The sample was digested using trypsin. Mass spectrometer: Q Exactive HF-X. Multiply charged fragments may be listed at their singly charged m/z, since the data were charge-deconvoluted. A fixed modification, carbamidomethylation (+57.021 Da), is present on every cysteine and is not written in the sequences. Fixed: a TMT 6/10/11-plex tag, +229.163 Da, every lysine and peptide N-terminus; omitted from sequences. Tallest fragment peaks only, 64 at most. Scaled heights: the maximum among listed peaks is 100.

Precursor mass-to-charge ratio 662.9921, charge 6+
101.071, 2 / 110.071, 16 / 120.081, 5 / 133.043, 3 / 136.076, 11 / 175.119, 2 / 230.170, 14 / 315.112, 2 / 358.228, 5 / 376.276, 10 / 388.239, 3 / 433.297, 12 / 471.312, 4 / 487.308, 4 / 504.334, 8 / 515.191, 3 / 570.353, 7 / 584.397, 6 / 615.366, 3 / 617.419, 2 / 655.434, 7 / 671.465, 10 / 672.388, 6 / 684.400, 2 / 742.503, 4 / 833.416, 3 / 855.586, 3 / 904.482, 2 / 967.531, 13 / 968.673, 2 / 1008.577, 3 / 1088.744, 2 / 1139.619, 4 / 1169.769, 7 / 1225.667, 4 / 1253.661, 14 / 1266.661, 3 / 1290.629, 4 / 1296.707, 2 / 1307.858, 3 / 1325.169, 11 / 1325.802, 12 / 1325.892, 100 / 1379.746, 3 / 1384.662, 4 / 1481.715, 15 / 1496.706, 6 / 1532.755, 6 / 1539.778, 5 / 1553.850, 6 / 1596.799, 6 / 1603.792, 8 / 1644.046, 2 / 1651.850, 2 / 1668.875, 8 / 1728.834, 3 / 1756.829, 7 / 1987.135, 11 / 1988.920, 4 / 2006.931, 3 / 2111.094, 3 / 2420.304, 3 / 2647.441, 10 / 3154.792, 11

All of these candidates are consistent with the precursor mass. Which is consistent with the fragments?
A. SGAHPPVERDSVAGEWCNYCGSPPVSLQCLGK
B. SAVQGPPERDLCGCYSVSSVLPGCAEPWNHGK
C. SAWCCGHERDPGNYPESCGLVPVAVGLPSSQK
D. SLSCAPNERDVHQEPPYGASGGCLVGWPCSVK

B (SAVQGPPERDLCGCYSVSSVLPGCAEPWNHGK). Totals of matched b and y ions: 2 for A, 17 for B, 3 for C and 2 for D.

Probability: 99%
Fragment ions: 376.28 is y1 | 433.30 is y2 | 570.35 is y3 | 684.40 is y4 | 967.53 is y6 | 1384.66 is y10 | 1481.72 is y11 | 388.24 is b2 | 487.31 is b3 | 615.37 is b4 | 672.39 is b5 | 1266.66 is b10 | 1379.75 is b11 | 1539.78 is b12 | 1596.80 is b13 | 1756.83 is b14 | 2006.93 is b16 | 1988.92 is b16-H2O | 1728.83 is a14 | 315.11 is int(PGC) | 515.19 is int(PGCAE) | 101.07 is imm. Q | 110.07 is imm. H | 133.04 is imm. C(cam) | 136.08 is imm. Y | 230.17 is whole tag